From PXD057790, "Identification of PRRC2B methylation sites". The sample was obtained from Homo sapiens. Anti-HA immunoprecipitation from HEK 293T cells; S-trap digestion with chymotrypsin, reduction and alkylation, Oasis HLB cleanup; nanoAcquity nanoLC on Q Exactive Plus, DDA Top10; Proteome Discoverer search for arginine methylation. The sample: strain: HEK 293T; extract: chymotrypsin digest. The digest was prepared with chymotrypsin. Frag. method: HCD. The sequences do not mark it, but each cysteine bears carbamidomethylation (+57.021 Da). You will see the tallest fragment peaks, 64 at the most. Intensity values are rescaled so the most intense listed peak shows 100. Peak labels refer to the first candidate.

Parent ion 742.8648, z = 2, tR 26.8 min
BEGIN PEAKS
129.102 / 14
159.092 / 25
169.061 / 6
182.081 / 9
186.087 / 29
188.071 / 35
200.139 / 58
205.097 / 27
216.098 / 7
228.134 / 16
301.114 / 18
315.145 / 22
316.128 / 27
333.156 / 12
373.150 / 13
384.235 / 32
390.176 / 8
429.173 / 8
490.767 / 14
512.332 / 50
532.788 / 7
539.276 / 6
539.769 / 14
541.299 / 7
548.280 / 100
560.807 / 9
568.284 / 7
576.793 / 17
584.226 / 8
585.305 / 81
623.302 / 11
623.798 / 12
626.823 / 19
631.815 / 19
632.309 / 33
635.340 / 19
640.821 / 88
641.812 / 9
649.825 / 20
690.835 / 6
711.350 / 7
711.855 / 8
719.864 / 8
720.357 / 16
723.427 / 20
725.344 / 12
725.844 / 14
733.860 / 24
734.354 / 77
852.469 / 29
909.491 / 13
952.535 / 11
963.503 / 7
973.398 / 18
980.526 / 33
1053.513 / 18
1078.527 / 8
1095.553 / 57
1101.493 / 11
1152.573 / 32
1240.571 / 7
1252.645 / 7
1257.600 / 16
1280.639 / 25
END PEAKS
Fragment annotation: 205.097 y1 | 333.156 y2 | 390.176 y3 | 973.398 y9 | 1101.493 y10 | 1257.600 y11 | 228.134 b2 | 384.235 b3 | 512.332 b4 | 723.427 b6 | 852.469 b7 | 909.491 b8 | 980.526 b9 | 490.767 b9++ | 1095.553 b10 | 548.280 b10++ | 1152.573 b11 | 576.793 b11++ | 1280.639 b12 | 640.821 b12++ | 315.145 y2-H2O | 316.128 y2-NH3 | 373.150 y3-NH3 | 1240.571 y11-NH3 | 963.503 b9-NH3 | 1078.527 b10-NH3 | 539.276 b10-H2O++ | 539.769 b10-NH3++ | 631.815 b12-H2O++ | 632.309 b12-NH3++ | 200.139 a2 | 952.535 a9 | 1252.645 a12 | 733.860 prec-H2O++ | 734.354 prec-NH3++ | 186.087 GQ internal | 301.114 NEG internal | 159.092 imm(W)
Best hit: NIRKPNEGADGQW
Match confidence: very high, 99%
Lower-ranked matches: none
Modifications: none | Molecular formula: C63H97N21O21 | Theoretical neutral mass: 1483.7168 Da | Precursor error: -1.2 ppm | Protein match: SERPINE1 mRNA-binding protein 1 (SERBP1, Q8NC51) | Residues: 307-319 | Neutral mass: 1483.715 Da